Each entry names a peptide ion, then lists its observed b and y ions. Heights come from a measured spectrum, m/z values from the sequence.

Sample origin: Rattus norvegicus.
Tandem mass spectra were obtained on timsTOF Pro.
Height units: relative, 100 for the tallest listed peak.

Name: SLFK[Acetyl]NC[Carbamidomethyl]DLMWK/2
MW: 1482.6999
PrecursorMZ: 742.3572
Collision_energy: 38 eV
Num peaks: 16
333.192 56 y2
348.192 20 b3
464.233 68 y3
518.297 66 b4
577.317 23 y4
632.340 19 b5
692.344 33 y5
792.371 19 b6
852.374 25 y6
907.398 28 b7
966.417 100 y7
1020.482 23 b8
1136.523 54 y8
1151.522 22 b9
1283.591 41 y9
1337.602 15 b10

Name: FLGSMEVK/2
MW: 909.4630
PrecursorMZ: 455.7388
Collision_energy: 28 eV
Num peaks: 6
261.160 31 b2
375.224 33 y3
506.264 34 y4
593.296 10 y5
650.318 100 y6
763.402 76 y7

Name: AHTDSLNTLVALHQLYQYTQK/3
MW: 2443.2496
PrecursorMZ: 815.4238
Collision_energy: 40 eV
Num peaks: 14
376.219 55 y3
539.282 57 y4
667.341 29 y5
687.362 60 b13++
696.867 100 y11++
739.337 46 b7
751.392 78 b14++
830.404 21 y6
943.488 22 y7
953.469 8 b9
1010.547 91 y17++
1068.060 73 y18++
1071.547 63 y8
1118.584 27 y19++

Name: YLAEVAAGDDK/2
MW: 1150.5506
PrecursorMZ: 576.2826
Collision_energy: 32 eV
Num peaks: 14
262.140 10 y2
277.155 37 b2
348.192 13 b3
377.167 17 y3
434.188 46 y4
477.234 11 b4
505.225 13 y5
576.262 38 y6
576.303 5 b5
647.340 11 b6
675.331 35 y7
804.373 33 y8
875.411 100 y9
988.495 22 y10

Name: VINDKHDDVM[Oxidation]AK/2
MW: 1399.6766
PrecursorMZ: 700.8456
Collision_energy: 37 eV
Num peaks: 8
365.185 56 y3
464.254 30 y4
579.281 8 y5
694.308 100 y6
822.410 40 b7
831.367 61 y7
937.437 50 b8
1188.531 17 y10

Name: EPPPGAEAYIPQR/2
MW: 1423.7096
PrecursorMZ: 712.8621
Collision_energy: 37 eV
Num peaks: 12
324.155 100 b3
400.230 71 y3
513.314 35 y4
549.267 28 b6
676.378 40 y5
747.415 41 y6
749.346 48 b8
876.457 56 y7
947.495 18 y8
1004.516 19 y9
1101.569 61 y10
1198.621 82 y11

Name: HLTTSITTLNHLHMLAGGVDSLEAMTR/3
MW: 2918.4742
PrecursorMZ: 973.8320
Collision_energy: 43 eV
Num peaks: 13
666.867 48 b12++
754.409 36 b7
800.917 26 b14++
807.403 62 y7
857.459 73 b15++
892.977 59 b16++
921.488 40 b17++
1033.020 90 y19++
1082.584 100 b10
1190.609 41 y22++
1234.125 62 y23++
1284.649 85 y24++
1450.703 50 y14

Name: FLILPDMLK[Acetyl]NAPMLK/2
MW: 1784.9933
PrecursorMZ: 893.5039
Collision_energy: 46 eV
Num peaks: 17
261.160 63 b2
374.244 87 b3
487.328 94 b4
488.290 18 y4
559.327 67 y5
584.381 84 b5
673.370 38 y6
830.448 23 b7
843.476 22 y7
943.532 29 b8
956.560 50 y8
1087.600 16 y9
1113.638 100 b9
1202.627 53 y10
1298.718 38 b11
1299.680 69 y11
1412.764 7 y12

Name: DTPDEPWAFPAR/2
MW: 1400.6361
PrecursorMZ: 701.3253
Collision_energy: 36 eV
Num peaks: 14
314.135 67 b3
343.209 34 y3
429.162 27 b4
490.277 49 y4
558.204 37 b5
561.314 54 y5
747.394 33 y6
844.446 100 y7
912.373 11 b8
973.489 23 y8
1059.442 17 b9
1088.516 18 y9
1156.495 29 b10
1185.569 19 y10